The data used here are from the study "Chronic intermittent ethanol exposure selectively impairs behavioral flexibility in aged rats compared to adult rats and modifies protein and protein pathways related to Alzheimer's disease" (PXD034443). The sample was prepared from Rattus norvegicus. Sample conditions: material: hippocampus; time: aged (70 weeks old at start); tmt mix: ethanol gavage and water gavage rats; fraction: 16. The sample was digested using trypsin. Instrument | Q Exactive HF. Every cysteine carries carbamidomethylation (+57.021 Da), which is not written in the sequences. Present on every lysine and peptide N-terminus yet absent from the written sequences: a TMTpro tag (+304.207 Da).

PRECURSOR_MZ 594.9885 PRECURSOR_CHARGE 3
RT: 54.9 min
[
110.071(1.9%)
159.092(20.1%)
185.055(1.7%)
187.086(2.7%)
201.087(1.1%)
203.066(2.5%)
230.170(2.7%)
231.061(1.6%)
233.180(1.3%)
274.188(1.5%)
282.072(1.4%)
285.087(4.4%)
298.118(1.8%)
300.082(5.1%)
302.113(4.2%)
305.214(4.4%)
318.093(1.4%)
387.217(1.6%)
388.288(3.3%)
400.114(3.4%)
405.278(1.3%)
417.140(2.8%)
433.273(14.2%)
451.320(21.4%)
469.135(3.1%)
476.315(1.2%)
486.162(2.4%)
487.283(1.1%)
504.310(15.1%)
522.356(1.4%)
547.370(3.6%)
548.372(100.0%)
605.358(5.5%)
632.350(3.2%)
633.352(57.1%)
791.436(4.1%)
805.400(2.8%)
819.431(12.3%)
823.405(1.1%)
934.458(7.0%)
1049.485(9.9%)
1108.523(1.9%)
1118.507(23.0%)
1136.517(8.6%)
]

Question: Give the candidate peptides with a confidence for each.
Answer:
1. QAEWDDSVPK (prob. 99%)

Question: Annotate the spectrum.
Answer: y_2 at 548.372, b_3 at 633.352, b_7-H2O at 1118.507, y_1 at 451.320, immonium W at 159.092, b_2 at 504.310, b_1 at 433.273, b_4 at 819.431, b_6 at 1049.485, b_7 at 1136.517, b_5 at 934.458, a_3 at 605.358, int. DDS-H2O at 300.082, whole tag at 305.214, int. WD at 302.113, a_4 at 791.436, int. WDD at 417.140, int. DS at 203.066, a_7 at 1108.523, int. DS-H2O at 185.055, int. DD at 231.061, int. DDS at 318.093, a_1 at 405.278, a_2 at 476.315, b_2-NH3 at 487.283, int. AE at 201.087

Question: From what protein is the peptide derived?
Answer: Phosphatidylethanolamine-binding protein 1 (Pebp1, P31044), residues 170 to 179.

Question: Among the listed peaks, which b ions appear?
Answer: b1, b2, b3, b4, b5, b6 and b7.

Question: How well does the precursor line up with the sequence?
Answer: The calculated value is m/z 594.9888, and the resulting error is -0.5 ppm.